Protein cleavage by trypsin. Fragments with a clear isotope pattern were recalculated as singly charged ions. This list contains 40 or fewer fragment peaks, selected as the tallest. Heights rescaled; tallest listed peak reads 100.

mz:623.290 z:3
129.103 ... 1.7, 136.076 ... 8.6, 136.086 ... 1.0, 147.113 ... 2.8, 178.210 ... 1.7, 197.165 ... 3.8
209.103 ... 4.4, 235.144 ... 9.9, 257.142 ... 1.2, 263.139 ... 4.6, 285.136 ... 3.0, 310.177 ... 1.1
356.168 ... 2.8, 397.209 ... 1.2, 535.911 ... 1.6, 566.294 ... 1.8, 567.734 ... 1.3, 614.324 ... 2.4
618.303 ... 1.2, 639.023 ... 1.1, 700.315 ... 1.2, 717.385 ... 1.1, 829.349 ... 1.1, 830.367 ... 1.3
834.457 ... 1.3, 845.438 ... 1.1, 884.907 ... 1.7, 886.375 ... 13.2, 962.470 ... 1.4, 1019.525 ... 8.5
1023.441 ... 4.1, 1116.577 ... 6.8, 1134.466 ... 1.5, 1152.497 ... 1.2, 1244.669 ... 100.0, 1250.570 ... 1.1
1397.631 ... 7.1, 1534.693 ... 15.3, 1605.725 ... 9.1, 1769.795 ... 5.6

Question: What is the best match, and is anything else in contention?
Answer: VYAHFVQHGSNAC(cam)SYK
Confidence in the match: 99%

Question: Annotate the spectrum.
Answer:
129.103 → y1-H2O
136.076 → imm. Y
147.113 → y1
235.144 → a2
263.139 → b2
310.177 → y2
397.209 → y3
535.911 → y14+++
567.734 → y10-NH3++
618.303 → b5
829.349 → y7
845.438 → b7
884.907 → y15++
886.375 → y8
1023.441 → y9
1134.466 → y10-NH3
1250.570 → y11
1397.631 → y12
1534.693 → y13
1605.725 → y14